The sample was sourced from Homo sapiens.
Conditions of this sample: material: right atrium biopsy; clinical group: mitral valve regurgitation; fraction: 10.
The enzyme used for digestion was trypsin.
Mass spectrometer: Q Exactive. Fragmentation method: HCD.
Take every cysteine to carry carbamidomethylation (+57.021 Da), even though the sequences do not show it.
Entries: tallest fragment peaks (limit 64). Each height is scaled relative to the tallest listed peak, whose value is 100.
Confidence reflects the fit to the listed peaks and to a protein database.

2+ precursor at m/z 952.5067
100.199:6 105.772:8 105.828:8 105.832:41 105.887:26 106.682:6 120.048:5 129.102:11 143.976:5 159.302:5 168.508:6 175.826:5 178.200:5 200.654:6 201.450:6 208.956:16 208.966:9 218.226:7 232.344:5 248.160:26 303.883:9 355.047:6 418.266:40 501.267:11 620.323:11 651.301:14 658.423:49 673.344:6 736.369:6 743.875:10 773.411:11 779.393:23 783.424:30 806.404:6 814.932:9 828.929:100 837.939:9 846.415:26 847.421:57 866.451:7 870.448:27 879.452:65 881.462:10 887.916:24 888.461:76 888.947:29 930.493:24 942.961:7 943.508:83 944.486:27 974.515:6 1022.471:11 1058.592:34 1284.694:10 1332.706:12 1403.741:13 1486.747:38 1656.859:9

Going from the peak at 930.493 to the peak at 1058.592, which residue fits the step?
Observed difference: 128.099. Matching residue: lysine (K). Residue mass: 128.095.

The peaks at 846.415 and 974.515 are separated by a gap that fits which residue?
The observed gap, 128.100, agrees with the residue mass of lysine (K), 128.095.

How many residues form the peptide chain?
Length: 18 residues.

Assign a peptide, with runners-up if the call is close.
1. KTEAAATTRKPESN[Deamidated]AVTK [almost certain, 99%]

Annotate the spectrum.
[(248.160, "y2"), (418.266, "y4"), (620.323, "y6"), (846.415, "y8"), (974.515, "y9"), (1332.706, "y12"), (1403.741, "y13"), (773.411, "y15 2+"), (837.939, "y16 2+"), (888.461, "y17 2+"), (501.267, "b5"), (673.344, "b7"), (930.493, "b9"), (1058.592, "b10"), (1284.694, "b12"), (1486.747, "b14"), (743.875, "b14 2+"), (779.393, "b15 2+"), (1656.859, "b16"), (828.929, "b16 2+"), (879.452, "b17 2+"), (129.102, "y1-H2O"), (870.448, "b17-H2O 2+"), (943.508, "p-H2O 2+")]

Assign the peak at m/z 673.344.
That peak, m/z 673.344, is b7: the first 7 residues (KTEAAAT), charge 1+.